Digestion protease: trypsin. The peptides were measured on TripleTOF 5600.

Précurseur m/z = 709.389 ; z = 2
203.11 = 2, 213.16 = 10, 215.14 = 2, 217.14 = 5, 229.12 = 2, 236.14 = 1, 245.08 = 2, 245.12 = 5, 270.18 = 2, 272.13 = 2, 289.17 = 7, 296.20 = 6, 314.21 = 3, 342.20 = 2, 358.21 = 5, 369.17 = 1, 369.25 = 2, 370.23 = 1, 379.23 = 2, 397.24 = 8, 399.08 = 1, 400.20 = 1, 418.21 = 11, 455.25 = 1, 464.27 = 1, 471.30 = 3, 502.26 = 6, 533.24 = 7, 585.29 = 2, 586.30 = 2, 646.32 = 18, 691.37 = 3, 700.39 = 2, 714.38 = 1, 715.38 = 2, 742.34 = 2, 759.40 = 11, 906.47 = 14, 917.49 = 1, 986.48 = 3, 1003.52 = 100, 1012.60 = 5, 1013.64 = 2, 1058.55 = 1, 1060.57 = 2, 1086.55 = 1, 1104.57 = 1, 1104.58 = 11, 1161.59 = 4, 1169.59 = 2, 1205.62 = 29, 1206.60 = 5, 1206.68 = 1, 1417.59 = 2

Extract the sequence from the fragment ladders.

A precursor at m/z 709.389 with charge 2+ means a neutral mass of 1416.763 Da.

Starting from water plus a proton (19.018), the y series reads from the C-terminus:
y2 289.17: +270.15 = tentatively N + R, order unknown
y3 418.21: +129.04 = E
y4 533.24: +115.03 = D
y5 646.32: +113.08 = L/I
y6 759.40: +113.08 = L/I
y7 906.47: +147.07 = F
y8 1003.52: +97.05 = P
y9 1104.57: +101.05 = T
y10 1205.62: +101.05 = T
The whole peptide (MH+) lies 212.15 above the last y ion, matching tentatively L/I + V, order unknown

b ions in order from the N-terminus, measured from a proton (1.007):
b2 213.16: +212.15 = tentatively L/I + V, order unknown
b3 314.21: +101.05 = T

These singly charged ions give only part of the sequence: <gap 212.15>TTPFLLDE<gap 270.15>. L stands for leucine or isoleucine, which have the same mass.

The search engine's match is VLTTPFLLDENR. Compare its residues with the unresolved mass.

212.15: VL, 212.152 by calculation
270.15: NR, 270.144 by calculation
Peptide mass: 1416.761 Da (calculated).

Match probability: 99%
Annotated peaks: b2 at 213.16, internal LD at 229.12, internal DE at 245.08, y2-NH3 at 272.13, y2 at 289.17, b3-H2O at 296.20, b3 at 314.21, b4-H2O at 397.24, y3-H2O at 400.20, y3 at 418.21, internal PFLL at 471.30, y8^2 at 502.26, y4 at 533.24, y5 at 646.32, p-H2O^2 at 700.39, y6 at 759.40, y7 at 906.47, y8-NH3 at 986.48, y8 at 1003.52, y9-H2O at 1086.55, y9 at 1104.57, y10 at 1205.62